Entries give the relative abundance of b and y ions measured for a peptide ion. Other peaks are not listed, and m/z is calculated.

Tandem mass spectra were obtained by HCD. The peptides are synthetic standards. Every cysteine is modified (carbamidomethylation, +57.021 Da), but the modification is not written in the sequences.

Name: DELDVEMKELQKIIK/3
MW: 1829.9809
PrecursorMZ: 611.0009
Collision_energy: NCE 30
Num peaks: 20
147.113 5 y1
245.077 49 b2
260.197 6 y2
358.161 4 b3
373.281 2 y3
473.188 4 b4
500.332 2 y8^2+
501.376 2 y4
565.852 7 y9^2+
629.434 2 y5
630.373 12 y10^2+
679.907 25 y11^2+
737.421 67 y12^2+
742.519 3 y6
786.403 1 b13^2+
793.963 100 y13^2+
858.484 3 y14^2+
871.561 4 y7
999.656 2 y8
1130.697 1 y9

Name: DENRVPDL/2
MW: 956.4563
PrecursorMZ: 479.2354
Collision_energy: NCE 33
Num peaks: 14
132.102 23 y1
245.077 12 b2
247.129 8 y2
258.114 5 b4^2+
344.182 49 y3
359.120 2 b3
443.250 3 y4
515.221 100 b4
599.351 9 y5
614.289 52 b5
711.342 7 b6
713.394 54 y6
826.369 49 b7
842.437 2 y7

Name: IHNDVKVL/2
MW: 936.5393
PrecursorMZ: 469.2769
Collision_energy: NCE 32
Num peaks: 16
132.102 18 y1
231.170 34 y2
251.150 100 b2
354.195 7 b6^2+
359.265 20 y3
365.193 17 b3
403.730 28 b7^2+
412.735 69 y7^2+
458.334 10 y4
480.220 59 b4
573.361 3 y5
579.289 85 b5
687.404 19 y6
707.383 21 b6
806.452 5 b7
824.462 9 y7

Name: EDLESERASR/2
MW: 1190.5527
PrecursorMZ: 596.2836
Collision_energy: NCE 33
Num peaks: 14
175.119 8 y1
245.077 9 b2
262.151 2 y2
333.188 5 y3
353.186 13 y6^2+
358.161 3 b3
417.707 2 y7^2+
474.249 100 y8^2+
487.203 2 b4
489.289 3 y4
531.762 13 y9^2+
705.364 2 y6
859.379 1 b7
1017.448 4 b9

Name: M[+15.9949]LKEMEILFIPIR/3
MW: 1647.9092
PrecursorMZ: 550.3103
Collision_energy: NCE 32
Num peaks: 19
175.119 13 y1
193.132 5 y3^2+
249.674 2 y4^2+
261.127 3 b2
288.203 2 y2
385.256 70 y3
389.222 1 b3
389.677 6 b6^2+
446.219 2 b7^2+
498.340 38 y4
502.761 2 b8^2+
645.408 100 y5
649.305 6 b5
758.492 35 y6
778.347 42 b6
871.576 4 y7
891.431 39 b7
1004.516 11 b8
1151.584 4 b9

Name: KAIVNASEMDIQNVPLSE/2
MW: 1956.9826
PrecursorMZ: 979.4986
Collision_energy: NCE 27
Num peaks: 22
148.060 2 y1
235.092 10 y2
313.223 3 b3
348.177 2 y3
412.292 4 b4
445.229 100 y4
530.261 2 b10^2+
544.298 4 y5
586.803 2 b11^2+
597.372 2 b6
650.832 5 b12^2+
658.341 2 y6
707.853 12 b13^2+
757.388 16 b14^2+
813.446 4 b8
905.972 2 b17^2+
944.487 4 b9
1059.514 9 b10
1172.598 8 b11
1300.657 4 b12
1414.699 2 b13
1513.768 13 b14

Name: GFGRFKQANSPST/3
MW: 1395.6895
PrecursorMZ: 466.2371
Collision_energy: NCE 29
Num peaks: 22
120.066 100 y1
205.097 14 b2
207.098 7 y2
262.119 1 b3
304.150 12 y3
347.195 2 b6^2+
391.182 2 y4
411.224 21 b7^2+
418.220 10 b4
446.743 12 b8^2+
503.764 19 b9^2+
547.281 78 b10^2+
565.288 10 b5
568.296 3 y10^2+
595.807 21 b11^2+
596.807 9 y11^2+
639.323 30 b12^2+
693.383 19 b6
821.442 4 b7
892.479 4 b8
1006.522 4 b9
1093.554 4 b10

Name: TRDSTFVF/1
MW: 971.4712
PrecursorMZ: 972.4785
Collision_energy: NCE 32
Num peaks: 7
258.156 33 b2
373.183 57 b3
460.215 16 b4
561.263 11 b5
708.331 33 b6
807.400 100 b7
871.431 13 y7

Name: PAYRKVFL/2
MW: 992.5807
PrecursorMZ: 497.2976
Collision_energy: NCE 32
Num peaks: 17
132.102 17 y1
169.097 28 b2
279.170 59 y2
308.682 11 b5^2+
332.160 4 b3
358.216 45 b6^2+
413.253 2 y6^2+
431.750 84 b7^2+
448.771 12 y7^2+
488.262 10 b4
506.334 2 y4
616.357 47 b5
662.435 10 y5
715.425 64 b6
825.498 66 y6
862.493 12 b7
896.535 100 y7

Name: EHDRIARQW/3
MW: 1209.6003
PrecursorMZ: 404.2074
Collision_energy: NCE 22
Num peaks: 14
205.097 8 y1
267.109 13 b2
269.622 3 b4^2+
326.164 2 b5^2+
333.156 1 y2
382.136 1 b3
415.243 33 y6^2+
439.733 4 b7^2+
472.757 100 y7^2+
489.257 11 y3
503.762 23 b8^2+
541.286 19 y8^2+
560.294 14 y4
673.378 4 y5

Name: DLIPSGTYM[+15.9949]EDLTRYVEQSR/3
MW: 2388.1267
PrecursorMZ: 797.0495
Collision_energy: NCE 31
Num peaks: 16
175.119 7 y1
229.118 54 b2
342.202 7 b3
390.210 4 y3
576.312 10 y9^2+
633.826 4 y10^2+
698.347 3 y11^2+
771.865 5 y12^2+
781.384 2 y6
853.396 9 y13^2+
903.920 3 y14^2+
932.431 19 y15^2+
975.947 30 y16^2+
1024.473 100 y17^2+
1081.015 2 y18^2+
1151.617 2 y9

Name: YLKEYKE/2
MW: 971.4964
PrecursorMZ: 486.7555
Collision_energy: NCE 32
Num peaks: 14
148.060 27 y1
276.155 23 y2
277.155 18 b2
348.682 18 y5^2+
349.181 5 b5^2+
405.224 16 y6^2+
413.229 4 b6^2+
439.219 31 y3
534.292 30 b4
568.261 26 y4
696.356 100 y5
697.356 45 b5
809.440 35 y6
825.451 2 b6